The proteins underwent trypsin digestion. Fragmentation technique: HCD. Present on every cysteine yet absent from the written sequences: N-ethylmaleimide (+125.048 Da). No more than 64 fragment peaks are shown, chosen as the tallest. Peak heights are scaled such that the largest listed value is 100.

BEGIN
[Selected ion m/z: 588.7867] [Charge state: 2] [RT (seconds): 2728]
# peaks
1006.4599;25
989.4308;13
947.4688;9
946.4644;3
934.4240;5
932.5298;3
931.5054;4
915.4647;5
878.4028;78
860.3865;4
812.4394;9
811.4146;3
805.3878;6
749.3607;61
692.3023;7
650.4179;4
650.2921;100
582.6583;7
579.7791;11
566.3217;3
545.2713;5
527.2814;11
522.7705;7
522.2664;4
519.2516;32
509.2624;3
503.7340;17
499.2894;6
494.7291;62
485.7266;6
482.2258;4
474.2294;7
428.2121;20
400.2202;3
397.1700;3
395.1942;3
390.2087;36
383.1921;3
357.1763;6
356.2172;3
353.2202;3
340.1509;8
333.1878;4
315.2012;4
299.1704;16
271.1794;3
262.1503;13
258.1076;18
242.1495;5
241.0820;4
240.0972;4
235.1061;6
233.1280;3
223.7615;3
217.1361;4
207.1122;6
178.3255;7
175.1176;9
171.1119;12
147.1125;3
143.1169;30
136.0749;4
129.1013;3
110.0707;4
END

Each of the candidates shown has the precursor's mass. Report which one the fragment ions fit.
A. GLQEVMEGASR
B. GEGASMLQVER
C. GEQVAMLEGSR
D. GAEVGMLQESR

The answer is A, GLQEVMEGASR. Totals of matched b and y ions: 14 for A, 1 for B, 2 for C and 5 for D.

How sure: secure, 99%
Peaks accounted for:
- a2, 143.1169
- b2, 171.1119
- y1, 175.1176
- int(QE-H2O), 240.0972
- int(LQ), 242.1495
- int(QE), 258.1076
- y2, 262.1503
- a3, 271.1794
- b3, 299.1704
- y3, 333.1878
- int(QEV), 357.1763
- y4, 390.2087
- a4, 400.2202
- b4, 428.2121
- y9-H2O^2+, 494.7291
- a5, 499.2894
- y9^2+, 503.7340
- y5, 519.2516
- b5, 527.2814
- prec-H2O^2+, 579.7791
- y6, 650.2921
- y7, 749.3607
- y8-H2O, 860.3865
- y8, 878.4028
- y9-NH3, 989.4308
- y9, 1006.4599